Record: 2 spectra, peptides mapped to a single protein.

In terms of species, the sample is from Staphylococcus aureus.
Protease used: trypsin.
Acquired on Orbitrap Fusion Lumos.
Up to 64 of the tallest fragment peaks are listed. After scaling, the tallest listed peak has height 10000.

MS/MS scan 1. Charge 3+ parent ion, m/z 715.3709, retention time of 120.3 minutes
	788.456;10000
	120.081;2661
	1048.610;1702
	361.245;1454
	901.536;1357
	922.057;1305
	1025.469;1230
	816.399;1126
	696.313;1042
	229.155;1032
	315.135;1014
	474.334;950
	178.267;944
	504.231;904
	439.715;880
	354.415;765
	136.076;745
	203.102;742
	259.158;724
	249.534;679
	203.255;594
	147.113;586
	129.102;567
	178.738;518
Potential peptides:
- TTYC(cam)GLVTEAFLGQEITLK 0.99
Assignments:
	788.456;10000 <y7>
	120.081;2661 <imm. F>
	1048.610;1702 <y9>
	361.245;1454 <y3>
	901.536;1357 <y8>
	922.057;1305 <unassigned>
	1025.469;1230 <b9>
	816.399;1126 <unassigned>
	696.313;1042 <b6>
	229.155;1032 <y4-NH3^2+>
	315.135;1014 <unassigned>
	474.334;950 <y4>
	178.267;944 <unassigned>
	504.231;904 <unassigned>
	439.715;880 <unassigned>
	354.415;765 <unassigned>
	136.076;745 <imm. Y>
	203.102;742 <b2>
	259.158;724 <unassigned>
	249.534;679 <unassigned>
	203.255;594 <unassigned>
	147.113;586 <y1>
	129.102;567 <y1-H2O>
	178.738;518 <unassigned>

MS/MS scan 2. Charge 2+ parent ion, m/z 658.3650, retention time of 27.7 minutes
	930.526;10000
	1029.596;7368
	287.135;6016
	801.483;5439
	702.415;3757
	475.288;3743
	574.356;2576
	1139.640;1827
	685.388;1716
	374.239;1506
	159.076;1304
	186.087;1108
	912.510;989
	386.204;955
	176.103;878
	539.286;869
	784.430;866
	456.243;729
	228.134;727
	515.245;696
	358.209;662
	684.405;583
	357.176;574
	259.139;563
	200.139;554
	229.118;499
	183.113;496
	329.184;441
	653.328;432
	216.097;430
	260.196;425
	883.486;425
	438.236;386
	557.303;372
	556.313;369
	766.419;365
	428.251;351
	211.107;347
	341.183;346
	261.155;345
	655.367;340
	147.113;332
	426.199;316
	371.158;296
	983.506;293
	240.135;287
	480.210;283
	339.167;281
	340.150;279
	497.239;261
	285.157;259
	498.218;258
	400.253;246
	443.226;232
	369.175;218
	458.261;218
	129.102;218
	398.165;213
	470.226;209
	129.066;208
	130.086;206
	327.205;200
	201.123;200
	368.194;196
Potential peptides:
- TGQVEVQVTNIK 0.99
Assignments:
	930.526;10000 <y8>
	1029.596;7368 <y9>
	287.135;6016 <b3>
	801.483;5439 <y7>
	702.415;3757 <y6>
	475.288;3743 <y4>
	574.356;2576 <y5>
	1139.640;1827 <y10-H2O>
	685.388;1716 <y6-NH3>
	374.239;1506 <y3>
	159.076;1304 <b2>
	186.087;1108 <internal GQ>
	912.510;989 <y8-H2O>
	386.204;955 <b4>
	176.103;878 <unassigned>
	539.286;869 <unassigned>
	784.430;866 <unassigned>
	456.243;729 <internal QVEV>
	228.134;727 <internal QV>
	515.245;696 <b5>
	358.209;662 <a4>
	684.405;583 <y6-H2O>
	357.176;574 <internal QVE>
	259.139;563 <a3>
	200.139;554 <internal QV-CO>
	229.118;499 <internal VE>
	183.113;496 <internal VT-H2O>
	329.184;441 <internal QVT>
	653.328;432 <unassigned>
	216.097;430 <internal TN>
	260.196;425 <y2>
	883.486;425 <unassigned>
	438.236;386 <unassigned>
	557.303;372 <unassigned>
	556.313;369 <unassigned>
	766.419;365 <unassigned>
	428.251;351 <internal VQVT>
	211.107;347 <internal VE-H2O>
	341.183;346 <unassigned>
	261.155;345 <unassigned>
	655.367;340 <unassigned>
	147.113;332 <y1>
	426.199;316 <unassigned>
	371.158;296 <unassigned>
	983.506;293 <unassigned>
	240.135;287 <unassigned>
	480.210;283 <unassigned>
	339.167;281 <internal QVE-H2O>
	340.150;279 <unassigned>
	497.239;261 <b5-H2O>
	285.157;259 <internal GQV>
	498.218;258 <b5-NH3>
	400.253;246 <unassigned>
	443.226;232 <internal QVTN>
	369.175;218 <b4-NH3>
	458.261;218 <y4-NH3>
	129.102;218 <y1-H2O>
	398.165;213 <unassigned>
	470.226;209 <unassigned>
	129.066;208 <unassigned>
	130.086;206 <y1-NH3>
	327.205;200 <internal VQV>
	201.123;200 <internal VT>
	368.194;196 <b4-H2O>

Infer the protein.
Aspartate--tRNA ligase (aspS, P67014).

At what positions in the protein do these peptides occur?
TTYCGLVTEAFLGQEITLK (5-23), TGQVEVQVTNIK (92-103).

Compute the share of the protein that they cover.
The sequence coverage is 31 of 588 residues, equal to 5%.